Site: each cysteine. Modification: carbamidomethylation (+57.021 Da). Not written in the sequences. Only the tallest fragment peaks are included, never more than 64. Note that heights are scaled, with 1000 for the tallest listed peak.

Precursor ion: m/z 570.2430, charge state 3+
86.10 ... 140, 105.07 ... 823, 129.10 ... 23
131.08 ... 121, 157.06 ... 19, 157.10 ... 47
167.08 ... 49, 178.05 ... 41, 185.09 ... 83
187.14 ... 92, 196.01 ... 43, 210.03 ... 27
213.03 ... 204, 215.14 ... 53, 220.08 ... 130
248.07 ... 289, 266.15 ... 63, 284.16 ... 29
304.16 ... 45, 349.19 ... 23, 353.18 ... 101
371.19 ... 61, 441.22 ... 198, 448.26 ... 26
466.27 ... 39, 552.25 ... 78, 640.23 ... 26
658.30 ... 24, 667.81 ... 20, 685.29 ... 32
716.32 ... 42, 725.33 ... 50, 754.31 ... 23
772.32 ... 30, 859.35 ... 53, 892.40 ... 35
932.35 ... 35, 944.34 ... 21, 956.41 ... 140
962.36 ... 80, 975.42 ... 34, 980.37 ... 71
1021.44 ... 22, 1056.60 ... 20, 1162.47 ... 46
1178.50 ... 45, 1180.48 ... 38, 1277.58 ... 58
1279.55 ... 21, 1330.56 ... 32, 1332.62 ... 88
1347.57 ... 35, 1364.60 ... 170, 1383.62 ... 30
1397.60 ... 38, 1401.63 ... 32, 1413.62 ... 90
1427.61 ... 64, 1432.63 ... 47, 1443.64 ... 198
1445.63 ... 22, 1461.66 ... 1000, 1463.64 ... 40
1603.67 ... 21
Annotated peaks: -
Shortlist: none found

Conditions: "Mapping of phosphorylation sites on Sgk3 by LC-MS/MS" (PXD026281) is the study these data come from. Sample species: Homo sapiens. Sample details: strain: Sf9 insect cells (expression host); material: purified recombinant Sgk3 protein; extract: GluC digest. Peptides were produced with Glu-C as the protease. Instrument: Q Exactive. Peaks come from MaxQuant's processed lists, in which most multiply charged fragments are given as 1+.